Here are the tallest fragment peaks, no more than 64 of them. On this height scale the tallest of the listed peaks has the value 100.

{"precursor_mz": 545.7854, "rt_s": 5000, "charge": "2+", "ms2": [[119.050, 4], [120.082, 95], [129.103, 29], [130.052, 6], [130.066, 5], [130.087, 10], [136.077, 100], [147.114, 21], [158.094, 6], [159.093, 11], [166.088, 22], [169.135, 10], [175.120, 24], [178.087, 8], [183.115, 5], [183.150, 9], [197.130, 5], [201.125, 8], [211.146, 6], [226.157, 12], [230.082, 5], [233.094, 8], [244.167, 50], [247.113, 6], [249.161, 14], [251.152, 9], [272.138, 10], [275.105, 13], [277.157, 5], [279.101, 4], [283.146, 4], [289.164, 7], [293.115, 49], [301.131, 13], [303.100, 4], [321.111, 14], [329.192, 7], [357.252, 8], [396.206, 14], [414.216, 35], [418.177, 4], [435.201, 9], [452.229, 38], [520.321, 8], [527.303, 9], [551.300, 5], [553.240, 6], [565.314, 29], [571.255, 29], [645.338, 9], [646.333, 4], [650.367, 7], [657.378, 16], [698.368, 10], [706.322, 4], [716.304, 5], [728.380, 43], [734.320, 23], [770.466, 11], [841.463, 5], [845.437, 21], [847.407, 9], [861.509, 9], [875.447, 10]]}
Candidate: [+42.0106]-DYLHYLPK, 60%
Precursor neutral mass: 1089.556 Da
Labelled peaks: y1-18 at 129.10 | a1 at 130.05 | y1-17 at 130.09 | imm. Y at 136.08 | y1 at 147.11 | y2-18 at 226.16 | y2 at 244.17 | a2 at 293.12 | b2-18 at 303.10 | b2 at 321.11 | y5^2 at 329.19 | y3 at 357.25 | int(YLH) at 414.22 | y4 at 520.32 | int(LHYL) at 527.30 | b4-18 at 553.24 | b4 at 571.26 | y5 at 657.38 | a5 at 706.32 | b5-18 at 716.30 | b5 at 734.32 | y6 at 770.47 | b6 at 847.41

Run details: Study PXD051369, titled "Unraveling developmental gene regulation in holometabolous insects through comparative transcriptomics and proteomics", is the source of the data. The sample derives from Bombyx mori. Conditions of this sample: material: whole animal; time: egg, freshly laid (white); stage: egg. The digesting enzyme was trypsin. Instrument: Orbitrap Exploris 480; fragmentation: HCD.